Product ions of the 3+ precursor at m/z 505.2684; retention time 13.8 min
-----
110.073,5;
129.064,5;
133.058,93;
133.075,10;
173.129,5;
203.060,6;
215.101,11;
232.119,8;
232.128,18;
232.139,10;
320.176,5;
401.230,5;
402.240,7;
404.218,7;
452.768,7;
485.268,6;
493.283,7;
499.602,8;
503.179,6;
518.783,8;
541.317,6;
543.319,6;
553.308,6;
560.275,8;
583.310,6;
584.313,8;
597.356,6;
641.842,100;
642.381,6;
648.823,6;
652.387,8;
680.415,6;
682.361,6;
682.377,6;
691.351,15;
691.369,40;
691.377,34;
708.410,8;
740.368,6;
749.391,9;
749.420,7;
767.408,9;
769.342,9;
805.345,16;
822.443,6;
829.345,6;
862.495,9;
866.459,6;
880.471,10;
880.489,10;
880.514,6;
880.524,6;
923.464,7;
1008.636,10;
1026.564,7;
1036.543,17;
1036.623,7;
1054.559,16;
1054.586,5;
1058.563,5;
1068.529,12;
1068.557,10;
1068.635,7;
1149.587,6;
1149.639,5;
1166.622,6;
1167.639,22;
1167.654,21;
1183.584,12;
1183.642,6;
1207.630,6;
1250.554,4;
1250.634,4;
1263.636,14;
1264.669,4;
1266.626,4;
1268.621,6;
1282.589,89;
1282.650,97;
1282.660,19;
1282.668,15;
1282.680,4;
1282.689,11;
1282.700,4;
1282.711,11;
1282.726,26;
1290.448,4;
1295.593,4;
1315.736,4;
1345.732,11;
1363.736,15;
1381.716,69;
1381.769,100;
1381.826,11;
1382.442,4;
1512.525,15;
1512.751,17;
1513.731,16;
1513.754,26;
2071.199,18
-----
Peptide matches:
1. VDSKLHSISSIDVN (0.99)
PTMs: none
Theoretical neutral mass: 1512.7784 Da
Mass error: +3.3 ppm
Intensity explained: 36%
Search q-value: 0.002
Source protein: Low-density lipoprotein receptor (LDLR, P01130)
Taxon: Homo sapiens
Measured neutral mass: 1512.783 Da
Residues whose order the peaks leave open: V1-D2, S3-L5, H6-S7
Peak identities:
y1	133.058
y2	232.128
b2	215.101
b5	543.319
b7	767.408
b8	880.489
b10	1054.559
b11	1167.639
b11^2	584.313
b12	1282.660
b12^2	641.842
b13	1381.716
b13^2	691.369
b7-H2O	749.391
b8-H2O	862.495
b10-H2O	1036.543
b10-H2O^2	518.783
b11-H2O	1149.639
b12-H2O	1264.669
b13-H2O	1363.736
b13-H2O^2	682.361
a10	1026.564
p-NH3^3	499.602
Imm-H	110.073

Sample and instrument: Sample species: Homo sapiens. A protease was not used on the sample before the peptides were measured. For these measurements the instrument was TripleTOF 5600.